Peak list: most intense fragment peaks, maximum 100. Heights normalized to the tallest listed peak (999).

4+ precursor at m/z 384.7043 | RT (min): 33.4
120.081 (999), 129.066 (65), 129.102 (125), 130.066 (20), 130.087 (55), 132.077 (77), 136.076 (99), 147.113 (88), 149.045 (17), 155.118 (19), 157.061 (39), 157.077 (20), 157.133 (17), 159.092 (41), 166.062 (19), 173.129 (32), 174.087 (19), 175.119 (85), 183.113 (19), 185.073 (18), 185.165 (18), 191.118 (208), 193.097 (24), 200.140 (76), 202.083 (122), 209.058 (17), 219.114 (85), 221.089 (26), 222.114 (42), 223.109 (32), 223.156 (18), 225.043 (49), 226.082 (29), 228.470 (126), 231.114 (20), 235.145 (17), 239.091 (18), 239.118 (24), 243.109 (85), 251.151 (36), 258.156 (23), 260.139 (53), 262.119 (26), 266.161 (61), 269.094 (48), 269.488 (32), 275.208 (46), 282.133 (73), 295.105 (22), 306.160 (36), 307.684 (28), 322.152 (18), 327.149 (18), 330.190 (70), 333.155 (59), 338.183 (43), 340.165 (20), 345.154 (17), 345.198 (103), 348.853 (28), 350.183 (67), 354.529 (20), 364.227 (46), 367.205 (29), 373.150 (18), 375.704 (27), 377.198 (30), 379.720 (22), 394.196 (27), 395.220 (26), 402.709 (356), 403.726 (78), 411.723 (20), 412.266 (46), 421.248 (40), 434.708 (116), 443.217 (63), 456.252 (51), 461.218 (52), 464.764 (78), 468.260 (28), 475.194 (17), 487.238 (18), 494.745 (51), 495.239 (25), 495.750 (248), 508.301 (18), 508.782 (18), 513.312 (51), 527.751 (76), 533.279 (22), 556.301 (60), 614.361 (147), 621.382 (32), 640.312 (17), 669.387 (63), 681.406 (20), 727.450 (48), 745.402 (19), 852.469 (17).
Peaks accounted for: {"imm(F)": 120.08, "y1-H2O": 129.10, "y1-NH3": 130.09, "y1": 147.11, "a2": 191.12, "b2": 219.11, "y2": 275.21, "y5^2+": 307.68, "b3": 333.16, "y6^2+": 364.23, "y3": 412.27, "y7^2+": 421.25, "y8-NH3^2+": 456.25, "b4": 461.22, "y8^2+": 464.76, "int TTHK": 468.26, "y4": 513.31, "y5": 614.36, "y6": 727.45}
Candidates, best first:
#1 AFNQFSNLTTHKK (firm)
Chemical formula: C69H106N20O20 | Monoisotopic mass: 1534.7892 Da | Cleavages seen: 11 of 12 | Source protein: Zinc finger protein 675 (ZNF675, Q8TD23) | Position in protein: 292-304 | Precursor neutral mass: 1534.788 Da

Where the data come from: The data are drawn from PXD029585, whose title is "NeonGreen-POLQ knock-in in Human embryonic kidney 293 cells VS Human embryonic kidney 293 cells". The specimen is from Homo sapiens. Digested with trypsin. These are HCD spectra acquired on Orbitrap Exploris 480.